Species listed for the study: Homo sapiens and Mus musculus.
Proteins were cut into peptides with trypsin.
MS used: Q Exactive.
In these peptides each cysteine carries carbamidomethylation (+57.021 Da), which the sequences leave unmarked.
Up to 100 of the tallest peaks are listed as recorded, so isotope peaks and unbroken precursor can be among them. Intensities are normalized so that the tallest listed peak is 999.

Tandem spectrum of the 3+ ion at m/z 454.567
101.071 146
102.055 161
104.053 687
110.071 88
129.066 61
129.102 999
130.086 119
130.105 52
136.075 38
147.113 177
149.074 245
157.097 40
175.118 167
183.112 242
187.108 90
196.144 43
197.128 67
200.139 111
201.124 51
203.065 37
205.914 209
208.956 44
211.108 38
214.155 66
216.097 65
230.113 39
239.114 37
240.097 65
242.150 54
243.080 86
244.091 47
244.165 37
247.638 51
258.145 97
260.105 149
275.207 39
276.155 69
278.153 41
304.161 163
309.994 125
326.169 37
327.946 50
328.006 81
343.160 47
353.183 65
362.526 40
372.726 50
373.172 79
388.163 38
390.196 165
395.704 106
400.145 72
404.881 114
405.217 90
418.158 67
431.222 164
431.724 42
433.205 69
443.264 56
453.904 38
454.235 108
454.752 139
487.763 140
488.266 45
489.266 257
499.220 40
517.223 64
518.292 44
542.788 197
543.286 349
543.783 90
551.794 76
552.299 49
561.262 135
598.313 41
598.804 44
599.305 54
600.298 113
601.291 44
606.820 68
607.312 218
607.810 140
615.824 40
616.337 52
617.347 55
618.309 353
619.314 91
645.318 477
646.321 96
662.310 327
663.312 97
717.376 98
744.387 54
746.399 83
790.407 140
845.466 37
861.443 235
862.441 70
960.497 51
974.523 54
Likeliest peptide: MQQLAKTQEER
Confidence in the match: 99%
Modified residues: none
Chemical formula: C55H96N18O20S
Calculated monoisotopic mass: 1360.6769 Da
Bonds covered: 10 of 10
Matched peaks: 175.118: y1, 304.161: y2, 433.205: y3, 561.262: y4, 662.310: y5, 790.407: y6, 395.704: y6^2, 861.443: y7, 431.222: y7^2, 974.523: y8, 487.763: y8^2, 551.794: y9^2, 615.824: y10^2, 260.105: b2, 388.163: b3, 542.788: y9-H2O^2, 543.286: y9-NH3^2, 606.820: y10-H2O^2, 607.312: y10-NH3^2, 243.080: b2-NH3, 101.071: imm. Q, 102.055: imm. E, 104.053: imm. M, 431.724: y7^2 M+1, 488.266: y8^2 M+1, 543.783: y9-NH3^2 M+1, 552.299: y9^2 M+1, 607.810: y10-NH3^2 M+1, 663.312: y5 M+1, 862.441: y7 M+1
Likely also present: VGGTSDVEVNEKK (3+, m/z 454.57): 147.113: y1, 157.097: b2, 275.207: y2, 517.223: b6, 518.292: y4, 746.399: y6, 845.466: y7, 960.497: y8